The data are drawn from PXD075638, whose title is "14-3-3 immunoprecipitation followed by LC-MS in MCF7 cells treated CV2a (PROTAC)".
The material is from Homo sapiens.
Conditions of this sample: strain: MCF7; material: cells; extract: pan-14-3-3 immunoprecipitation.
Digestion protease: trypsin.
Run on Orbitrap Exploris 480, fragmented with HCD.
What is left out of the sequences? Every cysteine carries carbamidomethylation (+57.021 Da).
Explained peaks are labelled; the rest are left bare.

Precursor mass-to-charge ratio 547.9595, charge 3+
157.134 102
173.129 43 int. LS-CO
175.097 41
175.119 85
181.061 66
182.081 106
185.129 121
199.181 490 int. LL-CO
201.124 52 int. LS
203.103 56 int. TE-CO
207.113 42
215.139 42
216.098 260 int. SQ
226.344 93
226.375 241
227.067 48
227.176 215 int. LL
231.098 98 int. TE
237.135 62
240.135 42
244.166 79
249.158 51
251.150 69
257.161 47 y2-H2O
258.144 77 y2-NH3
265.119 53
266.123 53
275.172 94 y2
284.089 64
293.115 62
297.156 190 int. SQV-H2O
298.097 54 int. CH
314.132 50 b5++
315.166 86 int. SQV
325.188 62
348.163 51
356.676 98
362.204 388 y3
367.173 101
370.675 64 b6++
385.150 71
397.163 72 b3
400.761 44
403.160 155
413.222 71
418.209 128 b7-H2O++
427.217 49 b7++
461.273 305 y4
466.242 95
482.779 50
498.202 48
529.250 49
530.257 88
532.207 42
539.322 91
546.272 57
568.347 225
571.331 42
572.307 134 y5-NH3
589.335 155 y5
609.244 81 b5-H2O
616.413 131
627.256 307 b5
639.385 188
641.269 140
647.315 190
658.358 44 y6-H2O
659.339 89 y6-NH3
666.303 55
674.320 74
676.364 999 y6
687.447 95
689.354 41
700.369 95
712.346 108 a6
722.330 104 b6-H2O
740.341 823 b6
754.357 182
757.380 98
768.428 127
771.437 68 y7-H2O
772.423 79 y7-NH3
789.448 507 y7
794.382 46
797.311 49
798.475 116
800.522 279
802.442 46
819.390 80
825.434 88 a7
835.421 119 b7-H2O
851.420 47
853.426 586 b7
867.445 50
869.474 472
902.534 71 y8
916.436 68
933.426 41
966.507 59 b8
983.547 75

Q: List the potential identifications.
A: VCHTELLLSQVSQK
Probability correct: 0.99